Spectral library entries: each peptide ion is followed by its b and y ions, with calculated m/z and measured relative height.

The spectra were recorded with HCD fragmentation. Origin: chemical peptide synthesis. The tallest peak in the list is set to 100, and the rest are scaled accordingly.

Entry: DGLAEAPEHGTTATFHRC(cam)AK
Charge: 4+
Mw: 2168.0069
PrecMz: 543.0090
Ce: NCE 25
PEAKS
  147.113|4% = y1
  173.056|3% = b2
  286.140|15% = b3
  357.177|5% = b4
  495.751|1% = y8(2+)
  538.260|19% = y14(3+)
  561.939|30% = y15(3+)
  604.953|27% = y16(3+)
  625.309|2% = y11(2+)
  628.632|100% = y17(3+)
  651.295|2% = b18(3+)
  666.327|7% = y18(3+)
  685.334|2% = y19(3+)
  693.838|3% = y12(2+)
  806.886|10% = y14(2+)
  842.405|3% = y15(2+)

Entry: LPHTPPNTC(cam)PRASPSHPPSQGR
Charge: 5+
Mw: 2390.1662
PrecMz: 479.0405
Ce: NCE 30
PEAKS
  175.119|4% = y1
  211.144|3% = b2
  225.129|2% = b4(2+)
  272.646|6% = y5(2+)
  273.655|1% = b5(2+)
  321.172|100% = y6(2+)
  321.498|1% = y9(3+)
  322.182|8% = b6(2+)
  348.203|6% = b3
  389.701|3% = y7(2+)
  433.217|3% = y8(2+)
  447.231|6% = y4
  449.251|12% = b4
  458.573|15% = y13(3+)
  481.744|1% = y9(2+)
  511.916|6% = y14(3+)
  544.284|35% = y5
  545.599|22% = y15(3+)
  583.613|22% = y16(3+)
  584.286|10% = b16(3+)
  615.964|30% = y17(3+)
  616.637|18% = b17(3+)
  641.337|41% = y6
  648.315|38% = y18(3+)
  648.988|22% = b18(3+)
  681.997|9% = y19(3+)
  687.355|2% = y13(2+)
  757.399|2% = b7
  874.916|3% = y16(2+)
  923.442|7% = y17(2+)
  924.452|4% = b17(2+)

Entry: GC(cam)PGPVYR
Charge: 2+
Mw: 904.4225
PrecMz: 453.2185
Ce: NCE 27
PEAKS
  175.119|1% = y1
  218.059|21% = b2
  267.655|5% = y4(2+)
  296.166|1% = y5(2+)
  315.112|1% = b3
  338.182|1% = y2
  344.692|62% = y6(2+)
  372.134|1% = b4
  424.708|1% = y7(2+)
  437.251|1% = y3
  534.303|9% = y4
  591.325|11% = y5
  688.378|100% = y6
  731.318|1% = b7

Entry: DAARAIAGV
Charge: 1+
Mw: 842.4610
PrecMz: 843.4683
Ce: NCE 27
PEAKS
  414.210|15% = b4
  485.247|4% = b5
  598.331|5% = b6
  669.368|5% = b7
  728.441|100% = y8

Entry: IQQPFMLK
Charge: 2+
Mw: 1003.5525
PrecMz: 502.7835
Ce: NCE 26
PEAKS
  147.113|8% = y1
  242.150|100% = b2
  260.197|9% = y2
  318.183|5% = y5(2+)
  370.208|23% = b3
  382.212|1% = y6(2+)
  391.237|8% = y3
  446.241|29% = y7(2+)
  538.306|5% = y4
  614.330|1% = b5
  635.359|99% = y5
  763.417|100% = y6
  858.454|3% = b7
  891.476|23% = y7

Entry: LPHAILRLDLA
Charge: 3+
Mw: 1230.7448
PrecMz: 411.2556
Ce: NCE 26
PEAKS
  203.139|3% = y2
  211.144|6% = b2
  348.203|7% = b3
  401.258|4% = b7(2+)
  419.240|4% = b4
  511.311|7% = y9(2+)
  515.314|100% = b9(2+)
  532.324|3% = b5
  559.838|20% = y10(2+)
  571.856|22% = b10(2+)
  587.351|3% = y5
  700.435|5% = y6
  813.519|4% = y7
  884.556|7% = y8
  1029.620|6% = b9